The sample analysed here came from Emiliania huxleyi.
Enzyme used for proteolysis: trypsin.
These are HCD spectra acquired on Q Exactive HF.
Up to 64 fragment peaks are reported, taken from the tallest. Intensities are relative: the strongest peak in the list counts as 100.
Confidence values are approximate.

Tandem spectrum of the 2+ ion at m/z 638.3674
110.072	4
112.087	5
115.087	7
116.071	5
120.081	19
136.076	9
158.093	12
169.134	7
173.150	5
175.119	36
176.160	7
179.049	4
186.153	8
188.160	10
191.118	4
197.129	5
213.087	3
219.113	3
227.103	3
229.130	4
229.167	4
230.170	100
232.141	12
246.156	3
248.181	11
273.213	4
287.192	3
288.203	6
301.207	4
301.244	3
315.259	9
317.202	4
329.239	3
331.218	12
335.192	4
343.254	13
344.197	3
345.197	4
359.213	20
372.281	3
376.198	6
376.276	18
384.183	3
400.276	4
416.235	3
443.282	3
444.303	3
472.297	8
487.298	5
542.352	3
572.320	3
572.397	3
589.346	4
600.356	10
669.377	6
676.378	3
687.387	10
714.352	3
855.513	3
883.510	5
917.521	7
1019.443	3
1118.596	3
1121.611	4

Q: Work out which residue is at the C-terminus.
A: R = arginine.

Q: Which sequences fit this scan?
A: [+229.1629]-ELQSPVFAR (almost certain)

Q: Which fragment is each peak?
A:
- immonium R-NH3, 112.087
- immonium F, 120.081
- y1-NH3, 158.093
- y1, 175.119
- y2-NH3, 229.130
- tag ion, 230.170
- y2, 246.156
- a1, 331.218
- int(PVF), 344.197
- b1, 359.213
- y3-NH3, 376.198
- a2, 444.303
- b2, 472.297
- y5-NH3, 572.320
- y5, 589.346
- b3, 600.356
- b4-H2O, 669.377
- y6, 676.378
- b4, 687.387
- a6, 855.513
- b6, 883.510
- y8, 917.521

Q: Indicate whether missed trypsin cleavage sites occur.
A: Missed sites: 0.

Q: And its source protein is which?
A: Cysteinyl-tRNA ligase anticodon binding domain-containing protein (EMIHUDRAFT_464758, R1BSX7), residues 250 to 258 (shared; other genes: 1).

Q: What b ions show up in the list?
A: b1, b2, b3, b4 and b6.